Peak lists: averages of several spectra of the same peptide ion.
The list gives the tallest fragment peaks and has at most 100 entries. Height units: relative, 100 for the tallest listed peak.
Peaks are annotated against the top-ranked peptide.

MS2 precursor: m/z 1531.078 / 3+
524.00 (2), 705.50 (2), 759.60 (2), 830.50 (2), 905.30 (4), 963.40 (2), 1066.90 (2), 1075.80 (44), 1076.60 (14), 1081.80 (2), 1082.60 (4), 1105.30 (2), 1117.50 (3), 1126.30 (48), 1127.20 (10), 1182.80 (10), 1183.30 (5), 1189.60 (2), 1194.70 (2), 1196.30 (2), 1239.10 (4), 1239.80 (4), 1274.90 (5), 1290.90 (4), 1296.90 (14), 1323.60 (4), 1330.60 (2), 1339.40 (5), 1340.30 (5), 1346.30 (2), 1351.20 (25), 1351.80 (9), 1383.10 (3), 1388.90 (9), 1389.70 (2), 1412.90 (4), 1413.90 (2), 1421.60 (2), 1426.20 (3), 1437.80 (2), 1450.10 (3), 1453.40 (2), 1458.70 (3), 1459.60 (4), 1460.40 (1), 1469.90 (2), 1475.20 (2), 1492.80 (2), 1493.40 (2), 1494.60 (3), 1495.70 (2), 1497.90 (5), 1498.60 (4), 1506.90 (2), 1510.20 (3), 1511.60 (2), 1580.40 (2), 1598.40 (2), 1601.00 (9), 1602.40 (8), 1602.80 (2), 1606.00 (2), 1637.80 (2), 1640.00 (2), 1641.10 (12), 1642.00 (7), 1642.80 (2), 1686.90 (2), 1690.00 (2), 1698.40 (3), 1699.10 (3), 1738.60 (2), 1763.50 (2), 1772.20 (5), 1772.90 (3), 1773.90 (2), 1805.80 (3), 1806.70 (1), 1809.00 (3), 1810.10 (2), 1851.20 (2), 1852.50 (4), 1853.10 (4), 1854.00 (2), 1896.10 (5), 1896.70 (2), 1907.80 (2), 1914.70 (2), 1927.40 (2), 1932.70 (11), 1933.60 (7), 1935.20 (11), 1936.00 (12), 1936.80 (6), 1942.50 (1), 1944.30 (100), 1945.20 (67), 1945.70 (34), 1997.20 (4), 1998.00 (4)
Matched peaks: 705.50: b6, 759.60: y7, 1075.80: y20^2, 1126.30: y21^2, 1182.80: y22^2, 1194.70: y11, 1239.10: y23^2, 1274.90: y24^2, 1323.60: y12, 1339.40: y25^2, 1412.90: y26^2, 1497.90: y28^2, 1641.10: y31^2, 1698.40: y32^2, 1772.20: y33^2, 1809.00: y17, 1810.10: y17 M+1, 1935.20: y36-H2O^2, 1944.30: y36^2
Leading candidate: EDAILYPSC[Carbamidomethyl]FDANTGLFEALLTPEDAVLSDELNHASVIDGIR (90%)
Modifications: carbamidomethylation on C9 | Molecular formula: C202H312N50O70S | Bonds covered: 16 of 41

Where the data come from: Organism of origin: Rattus norvegicus. Peptides were fragmented with CID. MS2 resolution: low (0.5 m/z tolerance).